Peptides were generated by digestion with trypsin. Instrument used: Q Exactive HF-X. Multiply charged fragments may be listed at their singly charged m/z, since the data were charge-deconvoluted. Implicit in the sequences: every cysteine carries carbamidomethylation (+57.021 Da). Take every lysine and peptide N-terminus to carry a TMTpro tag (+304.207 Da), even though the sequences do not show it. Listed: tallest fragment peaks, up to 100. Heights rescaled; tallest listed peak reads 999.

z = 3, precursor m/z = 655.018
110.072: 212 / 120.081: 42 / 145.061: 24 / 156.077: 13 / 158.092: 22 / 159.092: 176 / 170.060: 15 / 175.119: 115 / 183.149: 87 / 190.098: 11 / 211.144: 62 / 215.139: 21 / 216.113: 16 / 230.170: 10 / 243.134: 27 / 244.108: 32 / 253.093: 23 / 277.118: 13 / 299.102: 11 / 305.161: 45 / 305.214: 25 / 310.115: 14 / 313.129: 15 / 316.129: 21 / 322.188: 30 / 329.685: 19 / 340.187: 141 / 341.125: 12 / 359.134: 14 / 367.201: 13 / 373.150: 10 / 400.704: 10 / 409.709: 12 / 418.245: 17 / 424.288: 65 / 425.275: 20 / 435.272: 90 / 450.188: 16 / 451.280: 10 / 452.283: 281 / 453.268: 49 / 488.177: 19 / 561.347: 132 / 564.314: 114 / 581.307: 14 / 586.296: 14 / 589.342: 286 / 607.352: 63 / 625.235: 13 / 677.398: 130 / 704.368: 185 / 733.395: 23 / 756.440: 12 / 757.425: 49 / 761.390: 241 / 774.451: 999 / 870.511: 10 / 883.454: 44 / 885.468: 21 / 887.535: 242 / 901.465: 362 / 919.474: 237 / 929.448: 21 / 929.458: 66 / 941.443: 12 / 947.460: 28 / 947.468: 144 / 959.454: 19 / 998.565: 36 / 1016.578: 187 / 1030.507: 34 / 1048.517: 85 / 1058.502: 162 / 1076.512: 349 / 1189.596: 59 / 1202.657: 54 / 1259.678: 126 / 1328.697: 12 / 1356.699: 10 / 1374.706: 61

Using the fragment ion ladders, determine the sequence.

Precursor m/z 655.018, charge 3+, neutral mass 1962.032 Da.

y series read C-terminus first; origin at water plus a proton (19.018):
y1 175.119: +156.101 = R
y2 322.188: +147.069 = F
y3 435.272: +113.084 = L/I
y4 564.314: +129.042 = E
y5 677.398: +113.084 = L/I
y6 774.451: +97.053 = P
y7 887.535: +113.084 = L/I
y8 1016.578: +129.043 = E
y9 1202.657: +186.079 = W
y10 1259.678: +57.021 = G
y11 1374.706: +115.028 = maybe D
The last y ion falls 588.33 short of MH+, which corresponds to possibly F + H, after taking off the terminal +304.21

b ions: N-terminus first, starting mass one proton (1.007):
b1 452.283: +451.276 = F with the terminal +304.21
b2 589.342: +137.059 = H
b3 704.368: +115.026 = maybe D
b4 761.390: +57.022 = G
b5 947.468: +186.078 = W
b6 1076.512: +129.044 = E
b7 1189.596: +113.084 = L/I

So far the sequence reads FH[115.026 Da]GWELPLELFR, with masses in place of the unread parts. I and L are not distinguished.

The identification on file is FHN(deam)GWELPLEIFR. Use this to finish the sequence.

N(deam) accounts for the 115.026 gap (calc. 115.027).
Peptide mass: 1962.032 Da (calculated).

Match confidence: near certain
Fragment ions: 774.45 (y6), 1076.51 (b6), 589.34 (b2), 452.28 (b1), 887.54 (y7), 761.39 (b4), 919.47 (a5), 110.07 (Imm-H), 1016.58 (y8), 704.37 (b3), 159.09 (Imm-W), 1058.50 (b6-H2O), 947.47 (b5), 340.19 (int. ELP), 561.35 (a2), 677.40 (y5), 1259.68 (y10), 175.12 (y1), 564.31 (y4), 435.27 (y3), 183.15 (int. LP-CO), 1048.52 (a6), 929.46 (b5-H2O), 424.29 (a1), 211.14 (int. LP), 1374.71 (y11), 1189.60 (b7), 1202.66 (y9), 757.43 (y6-NH3), 453.27 (int. ELPL), 305.16 (y2-NH3), 120.08 (Imm-F), 998.57 (y8-H2O), 244.11 (int. GW), 322.19 (y2), 243.13 (int. EL), 305.21 (intact tag), 253.09 (int. HN(deam)), 733.40 (a4), 158.09 (y1-NH3), 316.13 (int. WE), 215.14 (int. EL-CO), 488.18 (int. N(deam)GWE), 418.25 (y3-NH3), 216.11 (int. GW-CO), 586.30 (b7-H2O 2+), 359.13 (int. N(deam)GW), 310.12 (int. HN(deam)G), 756.44 (y6-H2O), 870.51 (y7-NH3), 373.15 (int. GWE), 1356.70 (y11-H2O)